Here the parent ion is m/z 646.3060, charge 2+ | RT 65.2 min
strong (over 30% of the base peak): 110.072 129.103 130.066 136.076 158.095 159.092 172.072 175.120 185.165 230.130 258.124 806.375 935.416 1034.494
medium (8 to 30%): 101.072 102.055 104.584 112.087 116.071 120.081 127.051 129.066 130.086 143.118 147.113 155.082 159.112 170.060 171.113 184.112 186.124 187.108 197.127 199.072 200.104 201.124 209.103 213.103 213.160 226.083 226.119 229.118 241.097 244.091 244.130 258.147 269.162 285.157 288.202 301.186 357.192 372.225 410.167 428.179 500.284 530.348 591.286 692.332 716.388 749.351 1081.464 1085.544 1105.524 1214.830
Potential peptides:
  WAVEGGTGQGSSR, probability 99%
PTMs: none
Formula: C53H82N18O20
Error: +1.7 ppm
Bond coverage: 8 of 12
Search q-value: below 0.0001
Species: Bordetella bronchiseptica
Observed mass: 1290.597 Da
Explained peaks: Q immonium 101.072, E immonium 102.055, R-NH3 immonium 112.087, y1-NH3 158.095, W immonium 159.092, y1 175.120, int. EGG-H2O 226.083, a2 230.130, int. EGG 244.091, b2 258.124, b3 357.192, y6 591.286, y7 692.332, y8 749.351, y9 806.375, y10 935.416, y11 1034.494, y12 1105.524

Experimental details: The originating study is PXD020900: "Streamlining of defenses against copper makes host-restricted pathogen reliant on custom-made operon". Species: Bordetella bronchiseptica. Recorded for this sample: material: cells; medium: Stainer-Scholte medium. Cleaved with trypsin. Spectra were acquired on Q Exactive.